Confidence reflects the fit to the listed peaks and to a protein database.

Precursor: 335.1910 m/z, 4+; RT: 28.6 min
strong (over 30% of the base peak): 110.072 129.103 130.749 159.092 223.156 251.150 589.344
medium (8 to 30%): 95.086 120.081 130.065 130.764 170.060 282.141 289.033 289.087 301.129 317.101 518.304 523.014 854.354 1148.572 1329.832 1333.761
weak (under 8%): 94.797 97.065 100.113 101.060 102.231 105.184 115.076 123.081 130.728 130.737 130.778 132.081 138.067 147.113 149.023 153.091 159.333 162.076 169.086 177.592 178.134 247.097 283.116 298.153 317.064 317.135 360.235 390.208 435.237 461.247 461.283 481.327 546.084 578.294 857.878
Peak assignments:
147.113 → y1
360.235 → y3
461.283 → y4
518.304 → y5
589.344 → y6
251.150 → b2
435.237 → b4
129.103 → y1-18
223.156 → a2
110.072 → Imm-H
159.092 → Imm-W
Peptide call: HLPSWKAGTGRK (very strong, 99%)
PTMs: none; Molecular formula: C60H96N20O15; Calculated monoisotopic mass: 1336.7364 Da; Error: -1.1 ppm; Matched intensity: 52%; Taxon: Homo sapiens; Neutral mass: 1336.735 Da

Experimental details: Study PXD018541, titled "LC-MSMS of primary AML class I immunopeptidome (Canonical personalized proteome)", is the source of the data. Sample source (organism): Homo sapiens. The study sought tumor-specific antigens for an anti-leukemia vaccine by deep profiling of MHC class I-presented peptides from primary acute myeloid leukemia samples of 19 patients. Immunopeptidomes were searched against personalized canonical proteomes derived from each patient's RNA sequencing. One patient sample was expanded as a xenograft tumor in immunodeficient mice. Recorded for this sample: material: leukemic blasts; clinical group: acute myeloid leukemia; extract: MHC class I peptides. Undigested sample; no protease applied. Spectrometer: Q Exactive HF.